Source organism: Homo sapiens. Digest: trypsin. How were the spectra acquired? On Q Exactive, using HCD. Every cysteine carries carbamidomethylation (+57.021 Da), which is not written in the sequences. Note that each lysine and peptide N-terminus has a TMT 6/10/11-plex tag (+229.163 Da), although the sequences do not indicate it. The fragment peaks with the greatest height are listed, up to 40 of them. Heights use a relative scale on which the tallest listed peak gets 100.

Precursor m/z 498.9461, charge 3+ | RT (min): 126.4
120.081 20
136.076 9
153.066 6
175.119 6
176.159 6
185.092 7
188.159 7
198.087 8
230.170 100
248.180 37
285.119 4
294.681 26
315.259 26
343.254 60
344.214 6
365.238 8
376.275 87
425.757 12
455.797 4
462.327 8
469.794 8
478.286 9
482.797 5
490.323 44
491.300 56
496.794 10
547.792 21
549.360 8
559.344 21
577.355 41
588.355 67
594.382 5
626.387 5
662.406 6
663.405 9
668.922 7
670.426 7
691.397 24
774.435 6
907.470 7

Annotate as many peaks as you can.
376.28 [y1 +K]; 491.30 [y2 +D]; 588.36 [y3 +P]; 294.68 [y3++]; 343.25 [b1 +I]; 490.32 [b2 +F]; 577.36 [b3 +S]; 691.40 [b4 +N]; 907.47 [b6 +TD]; 559.34 [b3-H2O]; 774.44 [b5-H2O]; 315.26 [a1]; 462.33 [a2]; 549.36 [a3]; 663.41 [a4]; 120.08 [imm. F]; 230.17 [cleaved tag]

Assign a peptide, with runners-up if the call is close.
1) IFSNTDPDK (prob. 99%)

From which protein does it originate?
Endoribonuclease LACTB2 (LACTB2, Q53H82), residues 274 to 282.

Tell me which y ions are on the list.
y1, y2 and y3.